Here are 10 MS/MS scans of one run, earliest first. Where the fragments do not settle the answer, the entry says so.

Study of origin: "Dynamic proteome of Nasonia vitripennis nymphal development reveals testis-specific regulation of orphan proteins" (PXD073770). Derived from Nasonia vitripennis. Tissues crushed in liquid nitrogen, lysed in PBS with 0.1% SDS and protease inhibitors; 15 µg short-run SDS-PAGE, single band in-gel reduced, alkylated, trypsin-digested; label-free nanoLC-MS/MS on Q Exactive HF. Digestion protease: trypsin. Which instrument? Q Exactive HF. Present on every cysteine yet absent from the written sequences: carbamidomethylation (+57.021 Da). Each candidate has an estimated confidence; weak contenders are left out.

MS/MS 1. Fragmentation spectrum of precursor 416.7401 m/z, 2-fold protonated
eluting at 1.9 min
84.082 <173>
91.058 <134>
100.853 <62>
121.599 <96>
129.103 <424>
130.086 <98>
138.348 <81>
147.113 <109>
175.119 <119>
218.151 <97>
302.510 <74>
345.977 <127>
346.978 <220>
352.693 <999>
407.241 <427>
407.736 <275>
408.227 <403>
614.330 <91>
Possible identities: no confident match
Precursor neutral mass: 831.466 Da

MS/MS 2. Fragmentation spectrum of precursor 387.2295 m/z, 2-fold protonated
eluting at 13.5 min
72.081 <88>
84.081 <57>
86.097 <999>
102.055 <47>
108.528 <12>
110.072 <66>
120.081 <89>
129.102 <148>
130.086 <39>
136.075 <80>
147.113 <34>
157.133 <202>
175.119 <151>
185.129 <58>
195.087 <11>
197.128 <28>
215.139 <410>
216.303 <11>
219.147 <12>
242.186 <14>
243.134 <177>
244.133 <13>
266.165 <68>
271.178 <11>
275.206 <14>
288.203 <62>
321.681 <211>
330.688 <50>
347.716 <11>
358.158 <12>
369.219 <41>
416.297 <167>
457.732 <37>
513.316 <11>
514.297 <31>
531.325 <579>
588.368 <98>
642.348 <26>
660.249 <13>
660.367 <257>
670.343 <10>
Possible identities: unidentified
Precursor neutral mass: 772.444 Da

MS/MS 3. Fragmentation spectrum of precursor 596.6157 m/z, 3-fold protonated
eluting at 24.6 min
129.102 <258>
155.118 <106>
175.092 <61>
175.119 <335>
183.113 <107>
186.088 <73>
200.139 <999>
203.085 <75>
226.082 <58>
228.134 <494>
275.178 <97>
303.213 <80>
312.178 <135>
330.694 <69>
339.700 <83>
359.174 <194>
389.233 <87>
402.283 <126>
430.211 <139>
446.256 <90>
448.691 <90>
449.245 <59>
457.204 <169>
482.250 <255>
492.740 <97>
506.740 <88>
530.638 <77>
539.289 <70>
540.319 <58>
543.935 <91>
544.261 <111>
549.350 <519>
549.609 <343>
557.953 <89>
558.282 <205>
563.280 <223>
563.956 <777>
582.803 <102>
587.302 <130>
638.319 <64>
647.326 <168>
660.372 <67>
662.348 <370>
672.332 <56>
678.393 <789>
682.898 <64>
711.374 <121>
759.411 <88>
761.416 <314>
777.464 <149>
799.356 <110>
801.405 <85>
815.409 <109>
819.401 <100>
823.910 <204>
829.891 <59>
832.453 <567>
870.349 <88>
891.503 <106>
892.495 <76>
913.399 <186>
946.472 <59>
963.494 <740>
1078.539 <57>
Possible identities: no reliable match
Precursor neutral mass: 1786.825 Da
Several fragments fit a peptide of similar m/z: NIMAVVNHHR, charge 2, m/z 595.82; its peaks: y(1) 175.119, b(2) 228.134, y(2) 312.178, b(3) 359.174, b(4) 430.211, y(4) 563.280, y(5) 662.348, y(6) 761.416, y(7) 832.453, y(8) 963.494

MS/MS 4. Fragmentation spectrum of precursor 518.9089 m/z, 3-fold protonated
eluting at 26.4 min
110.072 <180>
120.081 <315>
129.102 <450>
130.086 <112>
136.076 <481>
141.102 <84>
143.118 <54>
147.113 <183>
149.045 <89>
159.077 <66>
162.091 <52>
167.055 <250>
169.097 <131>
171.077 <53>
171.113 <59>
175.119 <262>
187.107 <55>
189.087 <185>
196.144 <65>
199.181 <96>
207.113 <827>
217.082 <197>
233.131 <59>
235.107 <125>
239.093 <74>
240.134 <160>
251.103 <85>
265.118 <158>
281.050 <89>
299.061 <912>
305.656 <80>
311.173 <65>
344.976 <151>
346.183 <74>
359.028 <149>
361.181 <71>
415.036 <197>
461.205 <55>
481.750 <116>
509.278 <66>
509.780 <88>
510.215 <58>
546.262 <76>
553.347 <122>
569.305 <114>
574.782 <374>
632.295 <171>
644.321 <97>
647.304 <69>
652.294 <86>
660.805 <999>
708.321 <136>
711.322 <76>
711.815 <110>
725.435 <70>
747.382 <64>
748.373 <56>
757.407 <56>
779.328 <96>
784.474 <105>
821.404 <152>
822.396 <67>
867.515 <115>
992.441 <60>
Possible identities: no reliable match
Precursor neutral mass: 1553.705 Da

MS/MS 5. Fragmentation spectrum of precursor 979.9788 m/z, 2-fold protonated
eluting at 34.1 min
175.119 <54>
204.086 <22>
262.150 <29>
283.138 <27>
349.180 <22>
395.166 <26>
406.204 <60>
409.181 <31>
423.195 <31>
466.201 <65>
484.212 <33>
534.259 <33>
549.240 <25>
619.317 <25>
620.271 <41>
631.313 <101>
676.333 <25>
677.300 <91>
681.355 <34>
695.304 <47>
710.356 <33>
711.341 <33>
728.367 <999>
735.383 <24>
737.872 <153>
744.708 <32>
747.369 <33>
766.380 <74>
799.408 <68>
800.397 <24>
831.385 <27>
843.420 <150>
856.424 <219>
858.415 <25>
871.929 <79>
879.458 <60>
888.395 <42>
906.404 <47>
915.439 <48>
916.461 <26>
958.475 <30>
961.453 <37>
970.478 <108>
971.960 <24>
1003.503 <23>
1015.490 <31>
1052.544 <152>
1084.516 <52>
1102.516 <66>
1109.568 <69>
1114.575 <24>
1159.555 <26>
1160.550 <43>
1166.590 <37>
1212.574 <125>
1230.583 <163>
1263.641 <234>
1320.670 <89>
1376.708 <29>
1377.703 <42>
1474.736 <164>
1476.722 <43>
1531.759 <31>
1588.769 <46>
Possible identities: unknown
Precursor neutral mass: 1957.943 Da
Several fragments fit a peptide of similar m/z: GASGPGGPGGPGGPVGAPPGAGSSR, charge 2, m/z 979.47; its peaks: y(1) 175.119, y(2) 262.150, y(3) 349.180, y(4) 406.204, b(7) 484.212, y(6) 534.259, y(7) 631.313, y(8) 728.367, y(9) 799.408, y(10) 856.424, b(13) 906.404, y(12) 1052.544, y(13) 1109.568, b(16) 1159.555, y(14) 1166.590, b(17) 1230.583, y(15) 1263.641, y(16) 1320.670, y(18) 1474.736, y(19) 1531.759

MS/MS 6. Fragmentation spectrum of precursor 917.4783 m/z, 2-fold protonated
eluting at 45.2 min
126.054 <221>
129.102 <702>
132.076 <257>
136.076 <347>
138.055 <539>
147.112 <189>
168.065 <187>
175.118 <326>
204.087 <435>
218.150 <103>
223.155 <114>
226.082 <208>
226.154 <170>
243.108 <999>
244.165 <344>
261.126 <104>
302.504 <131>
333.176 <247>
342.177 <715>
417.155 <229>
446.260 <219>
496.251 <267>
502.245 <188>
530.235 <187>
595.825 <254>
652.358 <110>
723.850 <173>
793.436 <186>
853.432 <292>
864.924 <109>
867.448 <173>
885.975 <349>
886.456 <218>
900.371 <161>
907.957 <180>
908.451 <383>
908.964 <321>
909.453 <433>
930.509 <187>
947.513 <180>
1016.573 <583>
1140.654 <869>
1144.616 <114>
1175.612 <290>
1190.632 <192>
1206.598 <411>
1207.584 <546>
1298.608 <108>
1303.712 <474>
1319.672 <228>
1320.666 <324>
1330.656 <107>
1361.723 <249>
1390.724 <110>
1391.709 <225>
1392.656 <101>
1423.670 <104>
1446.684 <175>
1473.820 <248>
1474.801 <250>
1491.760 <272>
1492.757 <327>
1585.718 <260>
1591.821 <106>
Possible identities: {"NQVTALGSDGSTVATVNAK isolated at M+1": "unlikely, 35%", "TKENPKFESVIDLGEK": "unlikely, 20%"}
Different peptides fit this precursor.
Precursor neutral mass: 1832.942 Da (M+1 peak)
Marked peaks (first sequence):
129.102,y(1)-18
147.112,y(1)
218.150,y(2)
226.082,b(2)-17
243.108,b(2)
342.177,b(3)
496.251,b(5)-18
907.957,prec-18^2+
908.451,prec-17^2+
947.513,y(10)
1206.598,y(13)
1319.672,y(14)
1320.666,y(14) 13C
1390.724,y(15)
1491.760,y(16)
1492.757,y(16) 13C
Probably co-isolated: ACQGIYPLHDVYIRK, charge 2, m/z 916.97; its peaks: b(4) 417.155, b(5) 530.235, y(7) 930.509, y(9) 1140.654, y(10) 1303.712, y(12) 1473.820

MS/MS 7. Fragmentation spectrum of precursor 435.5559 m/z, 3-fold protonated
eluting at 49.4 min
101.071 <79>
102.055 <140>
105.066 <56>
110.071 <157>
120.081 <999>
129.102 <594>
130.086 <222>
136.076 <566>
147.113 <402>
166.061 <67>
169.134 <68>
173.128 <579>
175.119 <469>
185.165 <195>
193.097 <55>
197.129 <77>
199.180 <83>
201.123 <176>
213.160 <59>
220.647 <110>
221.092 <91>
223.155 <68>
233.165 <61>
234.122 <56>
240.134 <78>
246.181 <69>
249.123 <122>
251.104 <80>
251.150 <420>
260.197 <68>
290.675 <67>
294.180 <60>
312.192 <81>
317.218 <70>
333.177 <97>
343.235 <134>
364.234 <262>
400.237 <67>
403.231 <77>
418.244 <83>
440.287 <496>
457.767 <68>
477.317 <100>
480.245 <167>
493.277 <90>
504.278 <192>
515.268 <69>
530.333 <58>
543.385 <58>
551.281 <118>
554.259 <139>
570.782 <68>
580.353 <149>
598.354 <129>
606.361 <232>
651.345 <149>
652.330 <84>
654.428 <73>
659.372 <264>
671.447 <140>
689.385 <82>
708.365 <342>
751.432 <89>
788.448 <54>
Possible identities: {"KFYDVTAFGEK": "probable, 95%"}
Molecular formula: C62H89N13O18
Theoretical neutral mass: 1303.6449 Da
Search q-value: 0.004
Precursor neutral mass: 1303.646 Da
Marked peaks:
102.055,imm. E
120.081,imm. F
129.102,y(1)-18
130.086,y(1)-17
136.076,imm. Y
147.113,y(1)
333.177,y(3)
480.245,y(4)
551.281,y(5)
554.259,b(4)
652.330,y(6)
Probably co-isolated: LHIIEVGTPPVK, charge 3, m/z 434.93; its peaks: y(2) 246.181, b(2) 251.150, y(3) 343.235, b(3) 364.234, y(4) 440.287, b(4) 477.317, y(6) 598.354, b(5) 606.361

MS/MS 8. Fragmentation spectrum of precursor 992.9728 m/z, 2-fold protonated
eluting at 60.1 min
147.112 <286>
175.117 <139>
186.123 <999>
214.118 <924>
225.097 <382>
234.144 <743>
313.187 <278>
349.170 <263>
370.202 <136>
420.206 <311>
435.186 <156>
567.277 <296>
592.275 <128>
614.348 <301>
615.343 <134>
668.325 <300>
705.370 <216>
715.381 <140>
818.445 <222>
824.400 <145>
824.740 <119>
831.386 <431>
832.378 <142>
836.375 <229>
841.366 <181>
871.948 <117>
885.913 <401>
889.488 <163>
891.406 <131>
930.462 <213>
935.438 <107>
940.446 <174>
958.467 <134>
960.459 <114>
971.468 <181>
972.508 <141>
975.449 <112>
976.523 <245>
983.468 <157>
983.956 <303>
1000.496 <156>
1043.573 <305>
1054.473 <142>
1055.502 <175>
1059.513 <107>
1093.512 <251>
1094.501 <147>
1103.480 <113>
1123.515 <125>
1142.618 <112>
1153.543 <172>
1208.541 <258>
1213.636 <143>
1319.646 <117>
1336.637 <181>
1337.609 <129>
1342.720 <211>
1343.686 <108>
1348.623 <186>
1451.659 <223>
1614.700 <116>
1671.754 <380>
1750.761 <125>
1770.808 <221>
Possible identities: unidentified
Precursor neutral mass: 1983.931 Da
Several fragments fit a peptide of similar m/z: NVVGYDKDYVYTFADSK, charge 2, m/z 992.47; its peaks: y(1) 147.112, b(2) 214.118, y(2) 234.144, b(3) 313.187, y(3) 349.170, y(4) 420.206, y(5) 567.277, y(6) 668.325, y(7) 831.386, y(8) 930.462, y(10) 1208.541, y(11) 1336.637, y(14) 1671.754

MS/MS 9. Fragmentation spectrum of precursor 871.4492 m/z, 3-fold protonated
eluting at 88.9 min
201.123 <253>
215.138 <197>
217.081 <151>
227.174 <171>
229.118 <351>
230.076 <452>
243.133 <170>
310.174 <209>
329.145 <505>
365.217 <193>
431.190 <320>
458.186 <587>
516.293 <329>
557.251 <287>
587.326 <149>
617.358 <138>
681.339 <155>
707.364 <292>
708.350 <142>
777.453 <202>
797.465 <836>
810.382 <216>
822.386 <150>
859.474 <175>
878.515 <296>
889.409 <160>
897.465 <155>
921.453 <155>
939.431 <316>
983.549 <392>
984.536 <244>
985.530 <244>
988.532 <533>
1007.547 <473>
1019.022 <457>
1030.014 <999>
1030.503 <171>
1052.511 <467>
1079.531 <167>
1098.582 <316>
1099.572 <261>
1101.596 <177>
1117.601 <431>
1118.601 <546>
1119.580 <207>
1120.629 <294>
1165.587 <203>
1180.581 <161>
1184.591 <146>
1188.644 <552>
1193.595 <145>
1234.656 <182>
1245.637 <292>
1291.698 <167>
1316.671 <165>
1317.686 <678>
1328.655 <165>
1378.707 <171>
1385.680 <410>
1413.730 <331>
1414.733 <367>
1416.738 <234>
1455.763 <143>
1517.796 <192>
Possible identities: unidentified
Precursor neutral mass: 2611.326 Da
Several fragments fit a peptide of similar m/z: IDVPAFDWPIAPFPR, charge 2, m/z 870.96; its peaks: b(2) 229.118, y(4) 516.293, y(5) 587.326, y(7) 797.465, y(8) 983.549, y(10) 1245.637, y(11) 1316.671, y(12) 1413.730

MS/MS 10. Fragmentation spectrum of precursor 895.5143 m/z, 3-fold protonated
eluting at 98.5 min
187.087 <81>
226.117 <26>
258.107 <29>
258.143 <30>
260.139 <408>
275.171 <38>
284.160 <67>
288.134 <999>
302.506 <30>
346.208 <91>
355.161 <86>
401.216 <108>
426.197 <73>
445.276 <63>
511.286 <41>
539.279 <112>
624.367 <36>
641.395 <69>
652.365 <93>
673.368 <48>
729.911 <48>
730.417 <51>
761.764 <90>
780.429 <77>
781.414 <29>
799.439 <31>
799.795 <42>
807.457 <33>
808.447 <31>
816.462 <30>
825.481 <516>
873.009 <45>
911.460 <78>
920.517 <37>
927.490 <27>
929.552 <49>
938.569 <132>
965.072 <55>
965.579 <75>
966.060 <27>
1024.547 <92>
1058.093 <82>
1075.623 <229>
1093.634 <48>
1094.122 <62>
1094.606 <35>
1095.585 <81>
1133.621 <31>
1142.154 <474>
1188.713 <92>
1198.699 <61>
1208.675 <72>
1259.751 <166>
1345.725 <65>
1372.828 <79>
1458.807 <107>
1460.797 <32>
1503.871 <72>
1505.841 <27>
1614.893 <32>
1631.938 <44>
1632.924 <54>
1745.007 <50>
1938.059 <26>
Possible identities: unidentified
Precursor neutral mass: 2683.521 Da
Several fragments fit a peptide of similar m/z: TWLPAGEALLQMIAIHLPSPVVAQK, charge 3, m/z 895.17; its peaks: y(2) 275.171, b(2) 288.134, y(3) 346.208, b(3) 401.216, y(4) 445.276, y(6) 641.395, y(8) 825.481, y(9) 938.569, y(10) 1075.623, y(11) 1188.713, y(12) 1259.751, y(13) 1372.828, y(14) 1503.871, y(15) 1631.938, y(16) 1745.007